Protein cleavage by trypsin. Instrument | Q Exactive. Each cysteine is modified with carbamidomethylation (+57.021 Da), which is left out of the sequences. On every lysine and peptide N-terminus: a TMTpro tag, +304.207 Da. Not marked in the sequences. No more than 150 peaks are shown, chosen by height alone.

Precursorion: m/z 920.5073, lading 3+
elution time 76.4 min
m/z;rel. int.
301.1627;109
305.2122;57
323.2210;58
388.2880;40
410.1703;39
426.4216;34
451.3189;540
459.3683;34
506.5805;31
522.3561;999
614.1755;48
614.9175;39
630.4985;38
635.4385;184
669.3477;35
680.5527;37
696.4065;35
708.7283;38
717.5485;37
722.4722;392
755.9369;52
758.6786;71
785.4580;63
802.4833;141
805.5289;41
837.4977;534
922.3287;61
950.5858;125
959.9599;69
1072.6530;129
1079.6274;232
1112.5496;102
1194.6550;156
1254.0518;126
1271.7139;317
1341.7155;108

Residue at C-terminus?
Lysine, K.

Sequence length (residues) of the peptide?
A total of 19 residues.

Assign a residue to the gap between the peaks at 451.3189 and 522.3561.
They sit 71.0372 apart, and that matches alanine (A) (residue mass 71.0371).

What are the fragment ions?
305.21 = whole tag | 410.17 = int FFD | 451.32 = y1 | 522.36 = y2 | 635.44 = y3 | 722.47 = y4 | 785.46 = b5-17 | 802.48 = b5 | 837.50 = y5 | 950.59 = y6 | 1079.63 = y7 | 1194.66 = y8 | 1271.71 = b9 | 1341.72 = y9

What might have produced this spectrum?
ARQAAPCVLFFDELDSIAK [confident, 99%]